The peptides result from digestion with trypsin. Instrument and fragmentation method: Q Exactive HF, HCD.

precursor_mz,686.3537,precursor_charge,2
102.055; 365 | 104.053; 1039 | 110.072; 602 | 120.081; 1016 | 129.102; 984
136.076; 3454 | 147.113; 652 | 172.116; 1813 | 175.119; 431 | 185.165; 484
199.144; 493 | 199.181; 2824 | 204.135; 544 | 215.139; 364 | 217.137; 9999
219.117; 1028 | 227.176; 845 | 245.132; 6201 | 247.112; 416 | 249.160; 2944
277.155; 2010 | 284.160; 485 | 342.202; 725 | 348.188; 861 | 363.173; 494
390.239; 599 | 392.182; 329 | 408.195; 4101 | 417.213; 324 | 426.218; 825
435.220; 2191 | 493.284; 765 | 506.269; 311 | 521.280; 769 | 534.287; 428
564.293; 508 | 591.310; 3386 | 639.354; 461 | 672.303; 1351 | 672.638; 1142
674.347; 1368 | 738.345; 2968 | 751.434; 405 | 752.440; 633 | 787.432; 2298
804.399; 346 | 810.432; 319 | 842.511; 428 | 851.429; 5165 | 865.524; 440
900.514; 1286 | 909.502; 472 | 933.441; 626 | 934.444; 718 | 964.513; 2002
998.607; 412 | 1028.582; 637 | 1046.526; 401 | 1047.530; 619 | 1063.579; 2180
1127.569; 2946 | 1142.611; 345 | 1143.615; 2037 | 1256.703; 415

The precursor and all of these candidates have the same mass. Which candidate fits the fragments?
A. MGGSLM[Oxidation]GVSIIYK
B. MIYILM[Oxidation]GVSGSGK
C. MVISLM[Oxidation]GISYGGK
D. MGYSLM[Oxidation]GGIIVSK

Answer: B

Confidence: 0.99
Peak assignments: {"y1": 147.113, "y2": 204.135, "y4": 348.188, "y5": 435.220, "y6": 534.287, "y7": 591.310, "y8": 738.345, "y9": 851.429, "y9^2": 426.218, "y10": 964.513, "y11": 1127.569, "y11^2": 564.293, "b2": 245.132, "b3": 408.195, "b4": 521.280, "y1-H2O": 129.102, "y5-H2O": 417.213, "y8-CH4SO": 674.347, "y9-CH4SO": 787.432, "y10-CH4SO": 900.514, "y11-CH4SO": 1063.579, "a2": 217.137, "a4": 493.284, "internal IL-CO": 199.181, "internal IL": 227.176, "internal IY-CO": 249.160, "internal IY": 277.155, "internal IYI": 390.239, "imm. M": 104.053, "imm. Y": 136.076}